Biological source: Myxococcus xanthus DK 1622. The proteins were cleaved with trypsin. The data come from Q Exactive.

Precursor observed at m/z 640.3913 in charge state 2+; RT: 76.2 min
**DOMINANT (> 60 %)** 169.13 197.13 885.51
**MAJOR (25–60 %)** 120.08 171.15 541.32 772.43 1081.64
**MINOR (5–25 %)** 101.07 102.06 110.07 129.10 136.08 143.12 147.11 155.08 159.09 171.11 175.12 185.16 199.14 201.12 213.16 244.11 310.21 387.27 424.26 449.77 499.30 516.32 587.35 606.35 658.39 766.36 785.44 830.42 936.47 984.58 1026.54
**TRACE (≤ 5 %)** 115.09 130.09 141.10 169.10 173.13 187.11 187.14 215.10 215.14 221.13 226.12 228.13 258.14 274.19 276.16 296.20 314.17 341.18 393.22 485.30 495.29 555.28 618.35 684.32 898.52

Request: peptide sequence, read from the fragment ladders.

The 2+ precursor ion, m/z 640.3913, has neutral mass 1278.768 Da.

Starting from water plus a proton (19.018), the y series reads from the C-terminus:
y1 175.12: +156.10 = R
y2 274.19: +99.07 = V
y3 387.27: +113.08 = L/I
y5 587.35: +200.08 = a gap consistent with A + E
y6 658.39: +71.04 = A
y7 772.43: +114.04 = N
y8 885.51: +113.08 = L/I
y9 984.58: +99.07 = V
y10 1081.64: +97.06 = P
From the final y ion to the full peptide (MH+): 198.14 = a gap consistent with V + V

b series, N-terminal end first, starting from the mass of a proton (1.007):
b2 199.14: +198.13 = a gap consistent with V + V
b3 296.20: +97.06 = P

Sequence with mass gaps: <198.13>PVLNA<200.08>LVR. Any L could be I.

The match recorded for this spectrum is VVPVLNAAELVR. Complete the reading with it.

Gap 198.13 -> VV (198.137)
Gap 200.08 -> AE (200.080)
The peptide's calculated mass is 1278.766 Da.

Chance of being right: 0.99
Assigned peaks: {"internal-VP-CO": 169.13, "internal-VP": 197.13, "y8": 885.51, "y10²⁺": 541.32, "a2": 171.15, "y10": 1081.64, "y7": 772.43, "y1": 175.12, "b2": 199.14, "y5": 587.35, "y6": 658.39, "y9": 984.58, "internal-PVL": 310.21, "internal-VL": 213.16, "y3": 387.27, "internal-VL-CO": 185.16, "immonium E": 102.06, "internal-PVLN": 424.26, "b3": 296.20, "internal-PVLNA": 495.29, "internal-LN": 228.13, "y2": 274.19, "internal-AEL": 314.17}
Likely interfering peptide: AVVAHHAVLVVDVLGTSEFGPAPVPDKVDEK [z=5] - y1 147.11, b2 171.11, y2 276.16, y5 618.35, b8 785.44, y7 830.42, b9 898.52